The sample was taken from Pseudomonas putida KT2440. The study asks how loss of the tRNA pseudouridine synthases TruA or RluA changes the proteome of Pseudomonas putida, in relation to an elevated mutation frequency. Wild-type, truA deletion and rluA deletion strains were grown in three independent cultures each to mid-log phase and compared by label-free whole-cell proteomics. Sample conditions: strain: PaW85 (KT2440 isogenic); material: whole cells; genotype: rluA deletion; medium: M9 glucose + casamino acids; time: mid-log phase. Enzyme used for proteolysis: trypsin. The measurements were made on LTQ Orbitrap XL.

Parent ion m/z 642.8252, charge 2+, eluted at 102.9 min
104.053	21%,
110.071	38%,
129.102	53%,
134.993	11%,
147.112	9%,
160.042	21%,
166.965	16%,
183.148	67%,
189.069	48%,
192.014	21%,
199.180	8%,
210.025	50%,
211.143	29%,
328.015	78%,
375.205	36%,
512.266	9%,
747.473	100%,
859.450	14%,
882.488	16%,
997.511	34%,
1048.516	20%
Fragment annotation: [(147.112, "y1"), (375.205, "y3"), (512.266, "y4"), (882.488, "y8"), (997.511, "y9"), (189.069, "b2"), (129.102, "y1-H2O"), (104.053, "imm M"), (110.071, "imm H")]
ID: MGVDSALVHPMK [99%]
PTMs: none | Elemental formula: C55H93N15O16S2 | Mass error: -0.6 ppm | Share of listed intensity explained: 38% | Backbone bonds with an ion: 6 of 11 | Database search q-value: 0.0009 | Organism: Pseudomonas putida | Order not shown by the fragments: M1-G2, S5-V8, P10-M11